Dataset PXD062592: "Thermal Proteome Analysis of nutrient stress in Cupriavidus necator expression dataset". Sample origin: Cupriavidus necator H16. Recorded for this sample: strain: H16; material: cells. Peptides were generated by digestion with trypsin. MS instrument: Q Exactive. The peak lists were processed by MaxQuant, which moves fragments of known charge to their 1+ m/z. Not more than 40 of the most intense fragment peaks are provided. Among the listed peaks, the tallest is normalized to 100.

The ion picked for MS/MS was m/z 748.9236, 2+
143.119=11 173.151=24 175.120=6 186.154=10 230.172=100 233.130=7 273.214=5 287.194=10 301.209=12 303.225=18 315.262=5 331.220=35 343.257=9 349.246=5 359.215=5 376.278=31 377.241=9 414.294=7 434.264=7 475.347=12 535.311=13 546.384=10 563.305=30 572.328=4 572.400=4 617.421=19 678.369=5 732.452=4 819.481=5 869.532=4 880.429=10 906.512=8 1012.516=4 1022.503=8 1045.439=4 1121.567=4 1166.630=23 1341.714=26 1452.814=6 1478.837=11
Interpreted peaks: 230.172 = intact tag; 303.225 = a1; 331.220 = b1; 376.278 = y1; 475.347 = y2; 546.384 = y3; 617.421 = y4; 678.369 = b4; 732.452 = y5; 819.481 = y6; 880.429 = b6; 906.512 = y7; 1022.503 = b8; 1121.567 = b9; 1166.630 = y9
Candidate: [+229.1629]-TPYSSDAAVK[+229.1629] [almost certain]
Modifications: a TMT 6/10/11-plex tag on the N-terminus and a TMT 6/10/11-plex tag on K10 | Chemical formula: C61[13C]8H111N13[15N]2O21 | Monoisotopic mass: 1495.8288 Da | Error: +2.6 ppm | Intensity explained: 55% | Bond coverage: 8 of 9 | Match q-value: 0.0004 | Protein match: Ribonucleoside-diphosphate reductase (nrdA, Q0K6R1)